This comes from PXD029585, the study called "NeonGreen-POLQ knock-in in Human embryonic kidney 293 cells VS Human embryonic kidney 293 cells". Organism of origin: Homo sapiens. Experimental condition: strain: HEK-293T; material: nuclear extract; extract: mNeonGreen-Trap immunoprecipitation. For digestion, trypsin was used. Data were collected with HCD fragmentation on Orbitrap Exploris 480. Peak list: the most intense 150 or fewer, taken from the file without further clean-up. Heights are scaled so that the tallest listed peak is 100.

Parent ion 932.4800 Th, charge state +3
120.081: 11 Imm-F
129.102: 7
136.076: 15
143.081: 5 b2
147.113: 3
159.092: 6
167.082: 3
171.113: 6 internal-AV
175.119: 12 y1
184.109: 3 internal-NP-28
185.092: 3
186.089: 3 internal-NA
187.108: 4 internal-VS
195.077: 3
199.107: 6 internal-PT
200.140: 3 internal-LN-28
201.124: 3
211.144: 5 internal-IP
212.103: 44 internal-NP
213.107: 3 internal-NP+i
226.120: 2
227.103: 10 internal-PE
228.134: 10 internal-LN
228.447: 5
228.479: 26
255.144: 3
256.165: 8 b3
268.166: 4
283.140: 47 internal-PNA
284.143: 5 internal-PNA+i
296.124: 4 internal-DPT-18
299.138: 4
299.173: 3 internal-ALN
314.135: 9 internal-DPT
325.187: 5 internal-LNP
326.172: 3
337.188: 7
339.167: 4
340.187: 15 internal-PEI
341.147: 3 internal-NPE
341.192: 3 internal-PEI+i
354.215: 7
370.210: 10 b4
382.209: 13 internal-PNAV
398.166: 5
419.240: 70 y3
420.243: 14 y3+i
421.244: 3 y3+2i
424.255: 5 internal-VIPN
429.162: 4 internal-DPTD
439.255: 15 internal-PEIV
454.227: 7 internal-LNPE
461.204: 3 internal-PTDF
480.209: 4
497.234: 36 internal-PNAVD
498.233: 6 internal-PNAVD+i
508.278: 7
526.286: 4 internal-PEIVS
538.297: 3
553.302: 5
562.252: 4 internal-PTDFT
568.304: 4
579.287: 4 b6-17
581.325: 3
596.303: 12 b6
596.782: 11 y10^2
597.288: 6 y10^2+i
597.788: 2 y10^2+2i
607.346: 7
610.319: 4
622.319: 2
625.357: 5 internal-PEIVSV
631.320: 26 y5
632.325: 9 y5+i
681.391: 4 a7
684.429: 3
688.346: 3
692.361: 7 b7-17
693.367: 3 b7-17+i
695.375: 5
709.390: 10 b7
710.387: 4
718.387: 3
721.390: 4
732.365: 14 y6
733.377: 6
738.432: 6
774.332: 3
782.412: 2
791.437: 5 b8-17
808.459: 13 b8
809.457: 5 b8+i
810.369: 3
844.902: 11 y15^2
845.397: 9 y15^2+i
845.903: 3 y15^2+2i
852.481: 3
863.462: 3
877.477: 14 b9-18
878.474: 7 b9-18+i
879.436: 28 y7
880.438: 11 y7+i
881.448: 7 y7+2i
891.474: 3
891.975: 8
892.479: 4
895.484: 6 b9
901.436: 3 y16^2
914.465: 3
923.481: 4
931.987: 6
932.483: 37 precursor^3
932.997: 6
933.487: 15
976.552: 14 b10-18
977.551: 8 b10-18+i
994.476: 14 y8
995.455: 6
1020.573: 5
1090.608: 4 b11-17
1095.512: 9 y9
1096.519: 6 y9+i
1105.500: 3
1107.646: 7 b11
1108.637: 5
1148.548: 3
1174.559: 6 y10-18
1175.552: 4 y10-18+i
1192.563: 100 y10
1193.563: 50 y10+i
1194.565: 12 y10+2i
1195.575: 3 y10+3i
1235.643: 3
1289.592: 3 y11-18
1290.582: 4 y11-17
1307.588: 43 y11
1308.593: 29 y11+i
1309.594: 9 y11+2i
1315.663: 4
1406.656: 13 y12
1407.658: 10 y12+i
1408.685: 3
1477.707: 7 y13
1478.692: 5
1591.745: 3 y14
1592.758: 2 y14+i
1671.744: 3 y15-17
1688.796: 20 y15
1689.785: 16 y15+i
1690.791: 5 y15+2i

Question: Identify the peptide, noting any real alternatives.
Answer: AALNPEIVSVIPNAVDPTDFTPDPFR
How sure: very high
Also possible: none close

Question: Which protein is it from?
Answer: Phosphatidylinositol N-acetylglucosaminyltransferase subunit A (PIGA, P37287), residues 196 to 221.

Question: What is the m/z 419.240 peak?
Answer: At m/z 419.240 the ion is y3, which denotes the last 3 residues (PFR), charge 1+.

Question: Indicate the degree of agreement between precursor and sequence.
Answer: Computed m/z 932.4799, giving +0.1 ppm error.

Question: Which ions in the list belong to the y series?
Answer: y1, y3, y5, y6, y7, y8, y9, y10, y11, y12, y13, y14, y15 and y16.